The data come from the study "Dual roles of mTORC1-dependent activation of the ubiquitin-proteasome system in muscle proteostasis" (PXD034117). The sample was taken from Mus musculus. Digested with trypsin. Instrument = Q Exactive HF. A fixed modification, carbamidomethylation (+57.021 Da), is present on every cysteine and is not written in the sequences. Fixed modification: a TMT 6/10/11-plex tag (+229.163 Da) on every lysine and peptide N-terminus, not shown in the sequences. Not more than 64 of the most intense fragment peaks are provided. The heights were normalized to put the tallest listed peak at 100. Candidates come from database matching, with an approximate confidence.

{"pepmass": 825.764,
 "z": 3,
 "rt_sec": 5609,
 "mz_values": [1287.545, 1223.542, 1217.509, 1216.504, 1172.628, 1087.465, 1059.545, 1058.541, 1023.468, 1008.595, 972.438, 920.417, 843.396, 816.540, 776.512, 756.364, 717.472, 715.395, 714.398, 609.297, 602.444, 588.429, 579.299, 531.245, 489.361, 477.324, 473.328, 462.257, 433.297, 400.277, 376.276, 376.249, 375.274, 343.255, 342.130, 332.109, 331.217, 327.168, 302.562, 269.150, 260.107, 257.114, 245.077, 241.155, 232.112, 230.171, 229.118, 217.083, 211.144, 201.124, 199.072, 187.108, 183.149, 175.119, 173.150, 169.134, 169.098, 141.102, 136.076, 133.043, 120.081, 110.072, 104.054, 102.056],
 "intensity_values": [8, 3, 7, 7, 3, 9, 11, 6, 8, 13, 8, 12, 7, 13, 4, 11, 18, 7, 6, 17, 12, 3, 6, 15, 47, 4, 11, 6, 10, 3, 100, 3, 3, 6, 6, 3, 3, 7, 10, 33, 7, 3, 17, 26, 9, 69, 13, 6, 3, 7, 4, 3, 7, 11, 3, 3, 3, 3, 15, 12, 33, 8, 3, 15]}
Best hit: TMM[Oxidation]FSEDEALCVVDLLK (prob. 95%)
Share of listed intensity explained: 64%; Bonds covered: 14 of 16; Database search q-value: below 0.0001; Protein match: Kinectin (Ktn1, Q61595); Protein positions: 296-312; Neutral mass: 2474.270 Da; Order taken from the database: L10-V12
Annotated peaks:
376.276	y(1)+
489.361	y(2)+
602.444	y(3)+
717.472	y(4)+
816.540	y(5)+
331.217	b(1)+
462.257	b(2)+
609.297	b(3)+
756.364	b(4)+
843.396	b(5)+
972.438	b(6)+
1087.465	b(7)+
1216.504	b(8)+
1287.545	b(9)+
1023.468	b(7)-CH4SO+
1223.542	b(9)-CH4SO+
199.072	int(SE-H2O)
201.124	int(DL-CO)
217.083	int(SE)
229.118	int(DL)
232.112	int(CV-CO)
245.077	int(ED)
260.107	int(CV)
332.109	int(SED)
102.056	immonium E
104.054	immonium M
120.081	immonium F
133.043	immonium C(cam)
230.171	intact tag
1217.509	b(8)+ iso1